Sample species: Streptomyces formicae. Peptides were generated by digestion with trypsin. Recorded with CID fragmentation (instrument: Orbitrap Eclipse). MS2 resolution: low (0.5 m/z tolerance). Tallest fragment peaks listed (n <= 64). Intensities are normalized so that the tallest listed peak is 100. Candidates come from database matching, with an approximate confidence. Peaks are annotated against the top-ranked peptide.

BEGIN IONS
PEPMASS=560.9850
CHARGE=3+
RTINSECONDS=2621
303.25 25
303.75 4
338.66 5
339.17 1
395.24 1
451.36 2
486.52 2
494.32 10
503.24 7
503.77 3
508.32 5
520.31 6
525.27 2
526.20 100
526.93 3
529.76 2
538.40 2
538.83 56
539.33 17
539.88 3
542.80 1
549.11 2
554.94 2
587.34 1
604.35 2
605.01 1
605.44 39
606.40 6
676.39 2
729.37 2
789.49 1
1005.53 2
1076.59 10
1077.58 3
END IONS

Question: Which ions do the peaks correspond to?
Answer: 538.83 = b9^2 | 605.44 = y3 | 303.25 = y3^2 | 494.32 = b8-18^2 | 1076.59 = b9 | 503.24 = b8^2 | 606.40 = y3 iso1 | 520.31 = b3 | 338.66 = y4^2 | 508.32 = y2 | 1077.58 = b9 iso1 | 1005.53 = b8 | 676.39 = y4 | 451.36 = y1 | 789.49 = b6

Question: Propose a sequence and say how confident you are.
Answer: [TMTpro]-GSAPATSEAPGK[TMTpro], near certain, 99%

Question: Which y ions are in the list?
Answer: y1, y2, y3 and y4.